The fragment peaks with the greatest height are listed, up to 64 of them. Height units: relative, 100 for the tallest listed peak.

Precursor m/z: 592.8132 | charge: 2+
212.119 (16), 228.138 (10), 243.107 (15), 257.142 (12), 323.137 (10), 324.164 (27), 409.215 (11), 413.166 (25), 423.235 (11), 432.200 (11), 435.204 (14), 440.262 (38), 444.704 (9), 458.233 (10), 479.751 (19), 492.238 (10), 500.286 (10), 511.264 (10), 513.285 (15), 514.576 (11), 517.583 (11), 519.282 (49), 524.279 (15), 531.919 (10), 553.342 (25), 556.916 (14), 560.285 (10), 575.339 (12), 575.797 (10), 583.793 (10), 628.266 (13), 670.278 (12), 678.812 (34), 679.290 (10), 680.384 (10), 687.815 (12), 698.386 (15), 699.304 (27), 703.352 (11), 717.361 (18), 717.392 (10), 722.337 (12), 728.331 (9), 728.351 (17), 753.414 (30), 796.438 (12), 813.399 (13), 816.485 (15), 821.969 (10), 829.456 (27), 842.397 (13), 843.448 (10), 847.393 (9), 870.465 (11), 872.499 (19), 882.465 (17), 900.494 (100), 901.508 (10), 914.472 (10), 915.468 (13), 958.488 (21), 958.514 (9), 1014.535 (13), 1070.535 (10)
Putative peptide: FHFEALPPAR
Confidence in the match: high
Modified residues: none; Elemental formula: C57H81N15O13; Calculated mass: 1183.6138 Da; Mass error: -1.7 ppm; Share of listed intensity explained: 26%; Bonds covered: 5 of 9; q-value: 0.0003; Protein: RAS protein activator like-3 (RASAL3, Q86YV0); Protein positions: 355-364; Taxon: Homo sapiens
Identified fragments:
* 257.142 = a2
* 423.235 = y4-NH3
* 432.200 = b3
* 440.262 = y4
* 519.282 = y9++
* 553.342 = y5
* 753.414 = y7
* 900.494 = y8

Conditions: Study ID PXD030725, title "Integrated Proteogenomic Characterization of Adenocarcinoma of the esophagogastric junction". Taxon: Homo sapiens. Digestion of the proteins employed trypsin. Recorded on autoflex.